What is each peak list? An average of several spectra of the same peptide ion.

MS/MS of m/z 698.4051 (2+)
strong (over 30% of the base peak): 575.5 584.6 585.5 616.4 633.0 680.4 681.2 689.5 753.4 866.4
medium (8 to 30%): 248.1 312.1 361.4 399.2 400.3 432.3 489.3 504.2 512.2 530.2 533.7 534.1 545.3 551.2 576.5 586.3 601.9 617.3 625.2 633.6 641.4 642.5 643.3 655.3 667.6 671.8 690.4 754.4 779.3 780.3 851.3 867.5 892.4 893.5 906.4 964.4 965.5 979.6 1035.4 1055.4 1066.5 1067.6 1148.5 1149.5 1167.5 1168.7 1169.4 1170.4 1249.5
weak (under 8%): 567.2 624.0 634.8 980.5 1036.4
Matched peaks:
m/z 248.1: y2 +TK
m/z 432.3: y4 +AL
m/z 545.3: y5 +L
m/z 616.4: y6 +A
m/z 753.4: y7 +H
m/z 866.4: y8 +I
m/z 979.6: y9 +L
m/z 1066.5: y10 +S
m/z 533.7: y10++
m/z 1167.5: y11 +T
m/z 584.6: y11++
m/z 633.0: y12++ +P
m/z 530.2: b5
m/z 643.3: b6 +I
m/z 851.3: b8 +HA
m/z 964.4: b9 +L
m/z 1035.4: b10 +A
m/z 1148.5: b11 +L
m/z 1249.5: b12 +T
m/z 624.0: y12-H2O++
m/z 312.1: b3-H2O
m/z 512.2: b5-H2O
m/z 625.2: b6-H2O
m/z 689.5: p-H2O++
m/z 617.3: y6 isotope
m/z 754.4: y7 isotope
m/z 867.5: y8 isotope
m/z 965.5: b9 isotope
m/z 980.5: y9 isotope
m/z 1036.4: b10 isotope
m/z 1067.6: y10 isotope
m/z 1149.5: b11 isotope
m/z 1168.7: y11 isotope
Peptide candidates:
- MPTSLIHALALTK - 99%
Modifications: none
Elemental formula: C63H110N16O17S
Calculated monoisotopic mass: 1394.7956 Da
Cleavages seen: 12 of 12
Protein match: Fumarate hydratase class II (fumC, P05042)
Position in protein: 40-52
Residues whose order the peaks leave open: none

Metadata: The material is from Escherichia coli. Peptide fragmentation: CID. MS2 resolution: low (0.5 m/z tolerance).